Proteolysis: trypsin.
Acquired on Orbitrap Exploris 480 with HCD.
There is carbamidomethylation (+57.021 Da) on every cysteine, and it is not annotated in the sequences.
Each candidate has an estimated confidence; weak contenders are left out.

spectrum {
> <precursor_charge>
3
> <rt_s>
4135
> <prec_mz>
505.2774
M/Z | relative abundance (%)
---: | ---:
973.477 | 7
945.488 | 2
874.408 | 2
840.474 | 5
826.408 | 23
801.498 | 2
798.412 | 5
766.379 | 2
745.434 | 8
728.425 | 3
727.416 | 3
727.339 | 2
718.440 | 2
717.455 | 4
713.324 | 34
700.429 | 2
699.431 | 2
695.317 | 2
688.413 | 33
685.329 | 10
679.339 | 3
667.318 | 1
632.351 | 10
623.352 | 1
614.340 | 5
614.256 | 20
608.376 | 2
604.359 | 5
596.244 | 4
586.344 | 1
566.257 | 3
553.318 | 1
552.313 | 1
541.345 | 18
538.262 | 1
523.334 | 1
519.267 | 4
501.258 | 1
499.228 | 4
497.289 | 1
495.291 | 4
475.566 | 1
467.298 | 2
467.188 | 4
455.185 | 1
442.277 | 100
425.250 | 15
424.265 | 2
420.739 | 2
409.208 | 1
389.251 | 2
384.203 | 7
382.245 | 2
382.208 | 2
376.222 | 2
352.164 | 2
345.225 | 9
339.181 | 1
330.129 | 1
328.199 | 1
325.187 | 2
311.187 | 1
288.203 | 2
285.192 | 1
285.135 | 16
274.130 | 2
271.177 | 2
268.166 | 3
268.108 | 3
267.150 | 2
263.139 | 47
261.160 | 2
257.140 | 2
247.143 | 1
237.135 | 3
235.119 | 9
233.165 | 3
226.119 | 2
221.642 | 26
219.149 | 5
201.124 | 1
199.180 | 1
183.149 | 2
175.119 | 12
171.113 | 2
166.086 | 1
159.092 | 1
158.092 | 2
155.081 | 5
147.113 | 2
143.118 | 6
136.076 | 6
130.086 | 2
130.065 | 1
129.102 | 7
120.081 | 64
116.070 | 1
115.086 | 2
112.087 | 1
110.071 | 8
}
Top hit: FHVDDVLFVPGIR (prob. 99%)
Chemical formula: C72H108N18O18; Share of listed intensity explained: 71%; Cleavages seen: 11 of 12; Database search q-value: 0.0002; Precursor neutral mass: 1512.810 Da; Peptide ends: one end was not made by the enzyme
Peak assignments:
mz,ion
110.071,imm(H)
112.087,imm(R-NH3)
120.081,imm(F)
143.118,internal GI-CO
155.081,internal PG
158.092,y1-NH3
171.113,internal GI
175.119,y1
219.149,internal FV-CO
221.642,y4 2+
233.165,internal LF-CO
237.135,internal HV
247.143,internal FV
257.140,a2
261.160,internal LF
268.166,internal PGI
271.177,y5 2+
285.135,b2
288.203,y2
328.199,y3-NH3
330.129,internal VDD
345.225,y3
352.164,internal HVD
384.203,b3
424.265,y4-H2O
425.250,y4-NH3
442.277,y4
467.188,internal HVDD
499.228,b4
541.345,y5
596.244,b5-H2O
614.256,b5
685.329,a6
688.413,y6
695.317,b6-H2O
713.324,b6
798.412,a7
801.498,y7
826.408,b7
945.488,a8
973.477,b8